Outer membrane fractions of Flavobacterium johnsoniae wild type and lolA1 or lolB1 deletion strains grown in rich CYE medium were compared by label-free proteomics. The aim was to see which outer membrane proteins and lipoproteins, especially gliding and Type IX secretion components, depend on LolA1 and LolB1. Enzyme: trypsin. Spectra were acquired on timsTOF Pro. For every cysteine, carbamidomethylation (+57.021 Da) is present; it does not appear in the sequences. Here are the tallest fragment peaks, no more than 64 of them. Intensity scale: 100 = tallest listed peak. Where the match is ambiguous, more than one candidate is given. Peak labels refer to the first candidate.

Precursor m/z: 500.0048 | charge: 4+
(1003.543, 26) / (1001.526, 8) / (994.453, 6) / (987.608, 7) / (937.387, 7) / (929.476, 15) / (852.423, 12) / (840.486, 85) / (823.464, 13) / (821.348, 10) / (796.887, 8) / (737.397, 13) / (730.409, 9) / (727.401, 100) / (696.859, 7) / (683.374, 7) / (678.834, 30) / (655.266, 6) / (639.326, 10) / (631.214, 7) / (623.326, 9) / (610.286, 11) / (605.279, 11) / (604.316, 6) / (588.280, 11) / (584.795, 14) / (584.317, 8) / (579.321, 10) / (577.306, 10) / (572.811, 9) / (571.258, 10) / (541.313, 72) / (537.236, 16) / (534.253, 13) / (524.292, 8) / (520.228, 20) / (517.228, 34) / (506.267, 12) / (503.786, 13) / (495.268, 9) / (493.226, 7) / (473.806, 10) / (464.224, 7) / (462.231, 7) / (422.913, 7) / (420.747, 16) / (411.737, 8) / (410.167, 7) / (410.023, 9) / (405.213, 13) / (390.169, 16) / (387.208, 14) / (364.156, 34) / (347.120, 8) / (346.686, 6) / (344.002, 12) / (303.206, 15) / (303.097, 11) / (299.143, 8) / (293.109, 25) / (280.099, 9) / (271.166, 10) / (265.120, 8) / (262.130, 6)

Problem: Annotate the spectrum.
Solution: y4 = 541.31 | y4^2+ = 271.17 | y5 = 727.40 | y6 = 840.49 | y6^2+ = 420.75 | y7 = 1003.54 | y10^2+ = 696.86 | y12^2+ = 796.89 | b3 = 405.21 | b4 = 534.25 | b8 = 994.45 | y4-NH3 = 524.29 | y6-NH3 = 823.46 | y6-H2O^2+ = 411.74 | y9-H2O^2+ = 639.33 | b3-H2O = 387.21 | b4-NH3 = 517.23 | internal PEY = 390.17

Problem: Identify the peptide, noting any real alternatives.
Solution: QIYEAPEYYLWTHKR, 99%

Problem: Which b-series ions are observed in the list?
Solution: b3, b4 and b8.

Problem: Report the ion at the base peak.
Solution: m/z 727.401 represents y5, namely the last 5 residues (WTHKR), charge 1+.